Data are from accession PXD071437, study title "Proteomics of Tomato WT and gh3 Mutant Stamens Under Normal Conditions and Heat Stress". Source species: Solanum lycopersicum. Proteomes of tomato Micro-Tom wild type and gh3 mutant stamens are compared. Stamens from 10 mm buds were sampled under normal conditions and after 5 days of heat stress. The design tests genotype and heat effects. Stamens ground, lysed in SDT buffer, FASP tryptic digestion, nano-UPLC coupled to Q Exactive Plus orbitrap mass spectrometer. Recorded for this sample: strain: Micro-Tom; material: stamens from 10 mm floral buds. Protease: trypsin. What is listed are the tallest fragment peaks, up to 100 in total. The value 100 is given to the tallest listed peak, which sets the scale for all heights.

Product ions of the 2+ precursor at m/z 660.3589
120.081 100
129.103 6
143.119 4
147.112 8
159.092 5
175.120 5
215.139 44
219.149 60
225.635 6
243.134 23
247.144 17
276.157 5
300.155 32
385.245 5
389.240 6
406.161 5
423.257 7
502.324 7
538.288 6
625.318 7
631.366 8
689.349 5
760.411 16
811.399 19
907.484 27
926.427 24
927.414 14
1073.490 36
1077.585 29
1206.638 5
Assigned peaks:
120.08	immonium F
129.10	y1-H2O
147.11	y1
215.14	a2
243.13	b2
276.16	y2
300.16	b3
389.24	y3
406.16	internal FEE
502.32	y4
631.37	y5
689.35	b6
760.41	y6
907.48	y7
1077.59	y9
1206.64	y10
Call: LEGLFEELLEK (prob. 0.99)
Mods: none
Monoisotopic mass: 1318.7020 Da
Precursor error: +0.9 ppm
Explained intensity: 60%
Cleavages seen: 10 of 10
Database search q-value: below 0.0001
Protein match: Pentacotripeptide-repeat region of PRORP domain-containing protein (LOC101250372, A0A3Q7FF92)
Organism: Solanum lycopersicum
Precursor neutral mass: 1318.703 Da
Probable second peptide in the scan: VFFDWSDYLK (2+), giving b2 247.14, y3 423.26, y4 538.29, y5 625.32, y6 811.40, y7 926.43, y8 1073.49